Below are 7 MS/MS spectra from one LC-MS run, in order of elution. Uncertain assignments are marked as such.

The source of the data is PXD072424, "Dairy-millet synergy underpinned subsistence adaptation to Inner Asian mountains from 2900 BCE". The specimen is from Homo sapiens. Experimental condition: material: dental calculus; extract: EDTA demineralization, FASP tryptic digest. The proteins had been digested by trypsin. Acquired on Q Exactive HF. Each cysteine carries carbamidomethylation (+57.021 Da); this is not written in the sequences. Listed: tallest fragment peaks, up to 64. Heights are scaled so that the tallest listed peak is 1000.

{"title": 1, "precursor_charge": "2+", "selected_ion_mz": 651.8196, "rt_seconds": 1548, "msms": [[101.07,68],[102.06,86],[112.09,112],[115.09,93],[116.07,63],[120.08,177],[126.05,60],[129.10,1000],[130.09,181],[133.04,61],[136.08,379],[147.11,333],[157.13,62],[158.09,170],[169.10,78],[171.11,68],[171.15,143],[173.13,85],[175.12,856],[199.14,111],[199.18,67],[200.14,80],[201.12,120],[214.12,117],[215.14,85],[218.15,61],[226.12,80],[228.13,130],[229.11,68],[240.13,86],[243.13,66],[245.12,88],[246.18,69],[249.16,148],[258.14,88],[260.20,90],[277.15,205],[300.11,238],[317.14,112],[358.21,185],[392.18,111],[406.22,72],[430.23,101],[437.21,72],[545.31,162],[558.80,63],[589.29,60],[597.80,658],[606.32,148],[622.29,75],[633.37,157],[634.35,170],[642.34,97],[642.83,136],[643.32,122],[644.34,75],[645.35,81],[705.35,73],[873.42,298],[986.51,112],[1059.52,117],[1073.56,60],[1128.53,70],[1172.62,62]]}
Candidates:
* CRIPACIAGER, tentative, 45%
Neutral mass: 1301.625 Da
What each peak is: 175.12 y1, 545.31 y5, 873.42 y8, 437.21 y8++, 986.51 y9, 317.14 b2, 430.23 b3, 1128.53 b10, 158.09 y1-NH3, 300.11 b2-NH3, 133.04 a1, 642.83 precursor-H2O++, 643.32 precursor-NH3++, 102.06 imm E, 112.09 imm R-NH3

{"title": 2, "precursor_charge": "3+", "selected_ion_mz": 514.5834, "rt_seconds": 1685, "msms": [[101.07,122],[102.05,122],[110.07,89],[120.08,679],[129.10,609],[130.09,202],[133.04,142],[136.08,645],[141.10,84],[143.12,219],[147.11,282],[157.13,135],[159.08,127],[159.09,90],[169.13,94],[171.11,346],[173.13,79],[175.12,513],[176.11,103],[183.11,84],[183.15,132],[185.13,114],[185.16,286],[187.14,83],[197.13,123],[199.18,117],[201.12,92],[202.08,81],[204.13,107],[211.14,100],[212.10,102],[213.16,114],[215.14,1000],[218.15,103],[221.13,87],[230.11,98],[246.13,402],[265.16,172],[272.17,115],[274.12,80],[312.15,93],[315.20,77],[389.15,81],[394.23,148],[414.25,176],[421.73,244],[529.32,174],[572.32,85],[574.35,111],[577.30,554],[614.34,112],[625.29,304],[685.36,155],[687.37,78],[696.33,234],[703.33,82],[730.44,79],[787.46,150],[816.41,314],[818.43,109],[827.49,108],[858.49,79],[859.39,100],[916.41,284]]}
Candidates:
* CLDPVDTPN(deam)PTRR, tentative, 50%
Neutral mass: 1540.728 Da
What each peak is: 175.12 y1, 529.32 y4, 265.16 y4++, 421.73 y7++, 577.30 y10++, 274.12 b2, 389.15 b3, 414.25 y3-H2O, 133.04 a1, 246.13 a2, 312.15 int(DPV)

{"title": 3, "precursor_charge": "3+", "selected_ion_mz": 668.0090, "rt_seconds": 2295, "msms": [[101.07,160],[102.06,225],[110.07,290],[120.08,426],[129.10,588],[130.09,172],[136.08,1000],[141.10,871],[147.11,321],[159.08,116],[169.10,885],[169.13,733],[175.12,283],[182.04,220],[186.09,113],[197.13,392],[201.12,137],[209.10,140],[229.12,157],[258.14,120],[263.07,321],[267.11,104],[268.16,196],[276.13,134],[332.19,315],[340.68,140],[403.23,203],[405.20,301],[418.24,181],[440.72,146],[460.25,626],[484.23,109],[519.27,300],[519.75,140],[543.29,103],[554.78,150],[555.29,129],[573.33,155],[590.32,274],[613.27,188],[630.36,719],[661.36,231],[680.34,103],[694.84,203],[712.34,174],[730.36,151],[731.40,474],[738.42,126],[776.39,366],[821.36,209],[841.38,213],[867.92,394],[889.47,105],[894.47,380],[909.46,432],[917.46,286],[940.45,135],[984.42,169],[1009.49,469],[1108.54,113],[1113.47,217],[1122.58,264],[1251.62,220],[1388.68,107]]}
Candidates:
* KERQ(deam)LHSQ(deam)LYPTWSAR, speculative, 35%
Neutral mass: 2001.005 Da
What each peak is: 175.12 y1, 519.27 y4, 440.72 y7++, 730.36 y12++, 258.14 b2, 543.29 b4, 1009.49 b8, 1122.58 b9, 102.06 imm E, 110.07 imm H, 136.08 imm Y

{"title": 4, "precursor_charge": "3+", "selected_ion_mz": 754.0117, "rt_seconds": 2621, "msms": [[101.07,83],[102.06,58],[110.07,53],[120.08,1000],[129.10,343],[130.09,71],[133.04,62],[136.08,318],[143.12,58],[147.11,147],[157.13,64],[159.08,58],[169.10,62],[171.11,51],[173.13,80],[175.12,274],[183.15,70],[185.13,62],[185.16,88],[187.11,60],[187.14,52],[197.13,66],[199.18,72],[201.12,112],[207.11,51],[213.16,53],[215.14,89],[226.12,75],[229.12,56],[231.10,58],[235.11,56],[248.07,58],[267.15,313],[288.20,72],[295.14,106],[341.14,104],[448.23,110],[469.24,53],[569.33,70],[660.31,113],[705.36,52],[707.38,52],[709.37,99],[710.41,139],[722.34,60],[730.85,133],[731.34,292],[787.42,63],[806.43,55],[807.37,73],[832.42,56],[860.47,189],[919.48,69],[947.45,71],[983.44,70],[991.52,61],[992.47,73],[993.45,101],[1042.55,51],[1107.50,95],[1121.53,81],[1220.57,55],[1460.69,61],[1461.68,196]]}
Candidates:
* FFSASCVPGADKGQ(deam)FPN(deam)LCR, good, 85%
Theoretical neutral mass: 2259.0089 Da
Explained intensity: 44%
Cleavages seen: 8 of 19
Taxon: Homo sapiens
Neutral mass: 2259.013 Da
What each peak is: 175.12 y1, 448.23 y3, 660.31 y5, 807.37 y6, 993.45 y8, 1121.53 y9, 1461.68 y13, 731.34 y13++, 983.44 y18++, 295.14 b2, 722.34 y13-H2O++, 267.15 a2, 226.12 int(PGA), 341.14 int(PGAD), 469.24 int(PGADK), 120.08 imm F, 133.04 imm C(cam)

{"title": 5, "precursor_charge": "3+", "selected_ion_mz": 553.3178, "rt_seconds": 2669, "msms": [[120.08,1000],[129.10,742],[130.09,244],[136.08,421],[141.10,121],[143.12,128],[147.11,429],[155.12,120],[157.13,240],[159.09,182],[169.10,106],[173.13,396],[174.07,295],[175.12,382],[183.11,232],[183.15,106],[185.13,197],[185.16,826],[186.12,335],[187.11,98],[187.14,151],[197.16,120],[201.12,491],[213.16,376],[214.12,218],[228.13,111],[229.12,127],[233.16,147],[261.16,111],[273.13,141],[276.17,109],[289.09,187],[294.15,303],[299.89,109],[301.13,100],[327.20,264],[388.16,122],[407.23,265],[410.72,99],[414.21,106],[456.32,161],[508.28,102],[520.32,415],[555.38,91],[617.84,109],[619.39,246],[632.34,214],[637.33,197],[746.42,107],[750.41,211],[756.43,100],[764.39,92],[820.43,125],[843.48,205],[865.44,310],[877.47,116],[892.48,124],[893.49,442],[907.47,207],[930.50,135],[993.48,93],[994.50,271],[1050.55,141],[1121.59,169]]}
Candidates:
* KPPVIKQVWTNAM(ox)K via the M+2 peak, fair, 75%
Neutral mass: 1656.932 Da (M+2 peak)
What each peak is: 147.11 y1, 294.15 y2, 865.44 y7, 993.48 y8, 1121.59 y9, 617.84 y10++, 129.10 y1-H2O, 130.09 y1-NH3, 746.42 b13-H2O++, 159.09 imm W

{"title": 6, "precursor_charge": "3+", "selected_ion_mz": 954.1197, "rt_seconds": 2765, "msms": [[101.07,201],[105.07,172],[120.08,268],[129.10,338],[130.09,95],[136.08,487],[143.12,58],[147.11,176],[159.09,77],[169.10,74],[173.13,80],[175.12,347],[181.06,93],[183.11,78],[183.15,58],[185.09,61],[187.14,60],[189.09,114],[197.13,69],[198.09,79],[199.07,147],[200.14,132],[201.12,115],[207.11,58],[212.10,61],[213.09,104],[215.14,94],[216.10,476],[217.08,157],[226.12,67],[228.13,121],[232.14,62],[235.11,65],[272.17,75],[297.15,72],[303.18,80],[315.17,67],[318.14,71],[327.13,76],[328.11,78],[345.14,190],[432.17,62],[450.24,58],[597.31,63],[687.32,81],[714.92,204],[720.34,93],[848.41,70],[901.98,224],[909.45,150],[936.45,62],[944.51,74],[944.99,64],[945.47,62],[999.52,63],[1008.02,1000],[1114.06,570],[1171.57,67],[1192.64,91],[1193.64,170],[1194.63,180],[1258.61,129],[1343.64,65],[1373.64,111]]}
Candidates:
* SQQ(deam)SSDPDPN(deam)CVDRPVEGYLAVAVVR, good, 85%
Theoretical neutral mass: 2859.3345 Da
Explained intensity: 53%
Cleavages seen: 9 of 25
Taxon: Homo sapiens
Neutral mass: 2859.337 Da
What each peak is: 175.12 y1, 714.92 y13++, 901.98 y16++, 1008.02 y18++, 1114.06 y20++, 1171.57 y21++, 1258.61 y23++, 216.10 b2, 345.14 b3, 432.17 b4, 198.09 b2-H2O, 199.07 b2-NH3, 327.13 b3-H2O, 328.11 b3-NH3, 185.09 int(DP-CO), 189.09 int(Q(deam)S-CO), 197.13 int(PV), 213.09 int(DP), 217.08 int(Q(deam)S), 101.07 imm Q, 136.08 imm Y

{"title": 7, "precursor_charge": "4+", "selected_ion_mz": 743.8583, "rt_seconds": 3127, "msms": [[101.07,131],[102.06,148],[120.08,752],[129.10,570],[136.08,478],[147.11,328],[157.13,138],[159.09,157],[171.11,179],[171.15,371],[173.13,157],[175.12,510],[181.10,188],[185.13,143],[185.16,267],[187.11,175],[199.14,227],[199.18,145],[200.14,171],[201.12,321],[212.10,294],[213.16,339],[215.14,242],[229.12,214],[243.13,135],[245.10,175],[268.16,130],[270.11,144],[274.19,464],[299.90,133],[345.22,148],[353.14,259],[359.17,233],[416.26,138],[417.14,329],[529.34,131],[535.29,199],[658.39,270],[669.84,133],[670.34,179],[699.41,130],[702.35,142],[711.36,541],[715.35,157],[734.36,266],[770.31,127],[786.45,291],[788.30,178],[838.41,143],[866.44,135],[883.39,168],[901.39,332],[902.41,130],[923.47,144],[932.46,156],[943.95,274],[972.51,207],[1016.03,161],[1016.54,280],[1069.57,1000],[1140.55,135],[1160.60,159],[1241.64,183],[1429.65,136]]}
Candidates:
* GGHFCGATLIAPNFVMSAAHCVAN(deam)VNVR via the M+1 peak, tentative, 60%
* GGHFCGATLIAPN(deam)FVMSAAHCVANVN(deam)VR, speculative, 10%
Neutral mass: 2971.404 Da (M+1 peak)
What each peak is for the leading candidate: 175.12 y1, 274.19 y2, 932.46 y8, 1140.55 y10, 1429.65 y13, 838.41 y15++, 943.95 y17++, 788.30 b8, 901.39 b9, 770.31 b8-H2O, 883.39 b9-H2O, 359.17 int(PNF), 120.08 imm F